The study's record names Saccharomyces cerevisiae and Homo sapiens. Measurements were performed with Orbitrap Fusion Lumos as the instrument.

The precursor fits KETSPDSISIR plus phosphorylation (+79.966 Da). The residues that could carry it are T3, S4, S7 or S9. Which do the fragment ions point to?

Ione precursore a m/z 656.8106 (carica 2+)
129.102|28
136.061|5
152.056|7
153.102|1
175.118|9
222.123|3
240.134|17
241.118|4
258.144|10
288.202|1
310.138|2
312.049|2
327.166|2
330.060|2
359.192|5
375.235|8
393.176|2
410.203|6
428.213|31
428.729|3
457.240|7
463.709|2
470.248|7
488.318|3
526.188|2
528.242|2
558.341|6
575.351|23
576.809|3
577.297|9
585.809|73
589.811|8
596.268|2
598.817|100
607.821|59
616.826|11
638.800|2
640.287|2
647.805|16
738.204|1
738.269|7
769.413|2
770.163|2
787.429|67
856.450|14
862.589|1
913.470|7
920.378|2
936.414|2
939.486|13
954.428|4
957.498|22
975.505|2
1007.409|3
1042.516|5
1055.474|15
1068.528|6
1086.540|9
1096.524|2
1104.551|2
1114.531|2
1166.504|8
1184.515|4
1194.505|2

Site: S4. Peptide: KETS(+79.97)PDSISIR. For b3 at 359.192 and y8 at 954.428, S4 gives a match and placement on T3 gives none. A fit to y5 at 575.351, b6 at 738.269 and y7 at 787.429 is obtained with S4 and not with S7. y3 at 375.235, y5 at 575.351 and y7 at 787.429 will fit S4 but will not fit S9.

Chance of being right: 99%
Fragment annotation:
y7 787.429
prec-H3PO4++ 607.821
b4-H3PO4 428.213
y5 575.351
y9-H3PO4 957.498
b2-H2O 240.134
prec-H2O++ 647.805
y9 1055.474
y8-H3PO4 856.450
b2 258.144
y1 175.118
y10-H3PO4 1086.540
y3 375.235
y10-H2O 1166.504
b6 738.269
b3 359.192
y10 1184.515
b2-NH3 241.118
y8 954.428
y4 488.318
y8-H3PO4++ 428.729
b9-H2O 1007.409
b4 526.188
y7-H2O 769.413
b6-H3PO4 640.287
y9++ 528.242
b8-H2O 920.378
y8-H2O 936.414
y2 288.202